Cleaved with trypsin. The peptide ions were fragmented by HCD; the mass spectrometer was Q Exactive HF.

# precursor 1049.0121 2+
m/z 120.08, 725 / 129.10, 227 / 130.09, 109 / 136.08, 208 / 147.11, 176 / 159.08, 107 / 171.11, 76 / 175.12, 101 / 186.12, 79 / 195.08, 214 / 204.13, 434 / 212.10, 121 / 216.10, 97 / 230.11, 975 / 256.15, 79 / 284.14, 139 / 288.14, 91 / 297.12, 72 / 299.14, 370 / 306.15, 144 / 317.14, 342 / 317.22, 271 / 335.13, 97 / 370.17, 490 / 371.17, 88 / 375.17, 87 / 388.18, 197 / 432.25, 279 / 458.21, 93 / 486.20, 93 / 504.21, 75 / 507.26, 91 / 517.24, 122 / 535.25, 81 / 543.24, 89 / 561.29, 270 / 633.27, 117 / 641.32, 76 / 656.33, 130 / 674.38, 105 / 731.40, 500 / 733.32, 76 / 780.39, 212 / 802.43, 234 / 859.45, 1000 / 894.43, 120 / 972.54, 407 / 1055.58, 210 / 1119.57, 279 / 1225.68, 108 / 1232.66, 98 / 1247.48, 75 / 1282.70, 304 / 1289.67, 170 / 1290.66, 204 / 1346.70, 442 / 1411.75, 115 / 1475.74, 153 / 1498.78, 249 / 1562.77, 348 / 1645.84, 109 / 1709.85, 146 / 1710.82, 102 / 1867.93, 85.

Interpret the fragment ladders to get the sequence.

The 2+ precursor ion, m/z 1049.0121, has neutral mass 2096.010 Da.

y ladder, read from the C-terminal end, beginning with water plus a proton (19.018):
y1 147.11: +128.09 = K
y2 204.13: +57.02 = G
y3 317.22: +113.09 = L/I
y4 432.25: +115.03 = D
y5 561.29: +129.04 = E
y7 731.40: +170.11 = a gap that fits A + V, or G + L/I (order open)
y8 802.43: +71.03 = A
y9 859.45: +57.02 = G
y10 972.54: +113.09 = L/I
y11 1119.57: +147.03 = M(+15.99)
y12 1232.66: +113.09 = L/I
y13 1289.67: +57.01 = G
y14 1346.70: +57.03 = G
y15 1475.74: +129.04 = E
y16 1562.77: +87.03 = S
y17 1709.85: +147.08 = F
y19 1867.93: +158.08 = a gap that fits A + S, or G + T (order open)
Gap from the last y ion to MH+: 229.09 = a gap that fits D + N, or Q + T (order open)

b series (read from the N-terminus; start 1.007, a proton):
b2 230.11: +229.10 = a gap that fits Q + T (order open)
b3 317.14: +87.03 = S
b4 388.18: +71.04 = A
b5 535.25: +147.07 = F

Combined: {229.10}SAFSEGGLM[Oxidation]LGA{170.11}EDLGK. These steps give only the mass of each gap. L = Leu or Ile.

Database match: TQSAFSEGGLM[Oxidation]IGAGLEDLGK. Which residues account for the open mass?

229.10: TQ, 229.106 by calculation
170.11: GL, 170.106 by calculation
Whole peptide: calculated 2096.010 Da, measured 2096.010.

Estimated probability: 99%
Peak assignments: 147.11 (y1), 204.13 (y2), 317.22 (y3), 432.25 (y4), 561.29 (y5), 731.40 (y7), 802.43 (y8), 859.45 (y9), 972.54 (y10), 1119.57 (y11), 1232.66 (y12), 1289.67 (y13), 1346.70 (y14), 1475.74 (y15), 1562.77 (y16), 1709.85 (y17), 1867.93 (y19), 230.11 (b2), 317.14 (b3), 388.18 (b4), 535.25 (b5), 129.10 (y1-H2O), 130.09 (y1-NH3), 186.12 (y2-H2O), 1055.58 (y11-CH4SO), 1225.68 (y13-CH4SO), 1282.70 (y14-CH4SO), 1411.75 (y15-CH4SO), 1498.78 (y16-CH4SO), 1645.84 (y17-CH4SO), 212.10 (b2-H2O), 299.14 (b3-H2O), 370.17 (b4-H2O), 517.24 (b5-H2O), 733.32 (b7-H2O), 507.26 (a5), 159.08 (int. SA), 171.11 (int. GL), 216.10 (int. QS), 288.14 (int. SAF-H2O), 306.15 (int. SAF), 375.17 (int. GGLM[Oxidation]), 120.08 (immonium F)